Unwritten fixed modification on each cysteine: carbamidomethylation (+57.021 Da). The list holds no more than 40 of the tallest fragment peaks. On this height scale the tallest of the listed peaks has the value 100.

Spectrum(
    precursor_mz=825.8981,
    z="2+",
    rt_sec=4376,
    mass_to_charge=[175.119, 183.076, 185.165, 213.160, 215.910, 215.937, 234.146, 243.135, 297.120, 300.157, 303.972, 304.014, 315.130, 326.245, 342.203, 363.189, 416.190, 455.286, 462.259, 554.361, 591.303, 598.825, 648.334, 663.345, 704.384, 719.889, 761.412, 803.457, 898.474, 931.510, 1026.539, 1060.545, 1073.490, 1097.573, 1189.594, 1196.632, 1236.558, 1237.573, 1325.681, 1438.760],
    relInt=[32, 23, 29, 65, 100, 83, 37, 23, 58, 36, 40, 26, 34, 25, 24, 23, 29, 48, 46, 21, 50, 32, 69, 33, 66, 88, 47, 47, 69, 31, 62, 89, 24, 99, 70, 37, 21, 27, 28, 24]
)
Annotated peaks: 234.146 is y2 | 363.189 is y3 | 462.259 is y4 | 591.303 is y5 | 704.384 is y6 | 803.457 is y7 | 931.510 is y8 | 1060.545 is y9 | 1189.594 is y10 | 315.130 is b3 | 183.076 is b2-H2O | 297.120 is b3-H2O | 342.203 is int VLE
Sequences that fit:
1. EANFEEQVLEVESK (99%)
Formula: C71H111N17O28 | Monoisotopic mass: 1649.7784 Da | Explained intensity: 33% | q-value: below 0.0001 | Protein match: Ankyrin 2 (ANK2, A0AAA9T728) | Location: 3030-3043 | Species: Bos taurus | Neutral mass: 1649.782 Da | Residues the ladder does not order: E1-N3, S13-K14

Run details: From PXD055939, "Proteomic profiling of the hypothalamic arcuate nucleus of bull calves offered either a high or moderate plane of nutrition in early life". Species of origin: Bos taurus. Conditions of this sample: material: hypothalamic arcuate nucleus. Proteolysis was carried out with trypsin. Mass spectrometer Q Exactive HF, fragmentation HCD.